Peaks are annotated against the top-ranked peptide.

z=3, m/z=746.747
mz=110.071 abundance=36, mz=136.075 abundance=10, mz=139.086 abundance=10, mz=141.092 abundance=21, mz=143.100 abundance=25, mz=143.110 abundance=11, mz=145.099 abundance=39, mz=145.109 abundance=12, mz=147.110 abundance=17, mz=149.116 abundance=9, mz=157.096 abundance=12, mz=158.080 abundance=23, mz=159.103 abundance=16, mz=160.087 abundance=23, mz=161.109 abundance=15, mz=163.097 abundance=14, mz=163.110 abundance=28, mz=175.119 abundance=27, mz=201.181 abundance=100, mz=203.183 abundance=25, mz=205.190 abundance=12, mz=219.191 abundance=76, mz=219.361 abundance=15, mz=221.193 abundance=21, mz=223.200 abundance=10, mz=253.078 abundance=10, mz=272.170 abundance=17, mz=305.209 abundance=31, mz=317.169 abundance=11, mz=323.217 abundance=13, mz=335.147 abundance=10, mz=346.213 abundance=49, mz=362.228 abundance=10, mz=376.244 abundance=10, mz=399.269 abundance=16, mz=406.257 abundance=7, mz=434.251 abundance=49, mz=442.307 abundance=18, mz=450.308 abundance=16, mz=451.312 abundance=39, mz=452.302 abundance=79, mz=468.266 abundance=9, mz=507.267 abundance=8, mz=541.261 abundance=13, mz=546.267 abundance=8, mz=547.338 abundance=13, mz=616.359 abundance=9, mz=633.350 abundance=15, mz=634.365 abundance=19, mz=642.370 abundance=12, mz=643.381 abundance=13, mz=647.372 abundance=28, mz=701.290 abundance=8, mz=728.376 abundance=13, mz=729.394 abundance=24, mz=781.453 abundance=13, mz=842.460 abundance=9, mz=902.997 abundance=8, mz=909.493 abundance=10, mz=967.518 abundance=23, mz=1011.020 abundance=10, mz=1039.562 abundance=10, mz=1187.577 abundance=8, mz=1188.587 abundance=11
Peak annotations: 451.312: y1, 442.307: y2++, 729.394: y7++, 902.997: y10++, 434.251: b1, 547.338: b2, 634.365: b3, 781.453: b4, 909.493: b5, 616.359: b3-H2O, 406.257: a1, 305.209: tag ion
First choice: [iTRAQ8plex]-ELSFQSDEDK[iTRAQ8plex]K[iTRAQ8plex]
Estimated probability: 0.99
Next best: none close
Modified residues: an iTRAQ 8-plex tag on the N-terminus, an iTRAQ 8-plex tag on K10 and an iTRAQ 8-plex tag on K11 | Calculated mass: 2237.2308 Da | Backbone bonds with an ion: 7 of 10 | Stretches of unproven order: S6-D9

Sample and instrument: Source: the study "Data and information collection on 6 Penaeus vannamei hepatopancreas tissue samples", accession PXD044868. Material from Penaeus vannamei was analysed. Sample conditions: material: hepatopancreas; treatment: white spot syndrome virus infection; time: 12 h post infection. Proteolytic enzyme: trypsin. Spectrometer: Q Exactive HF.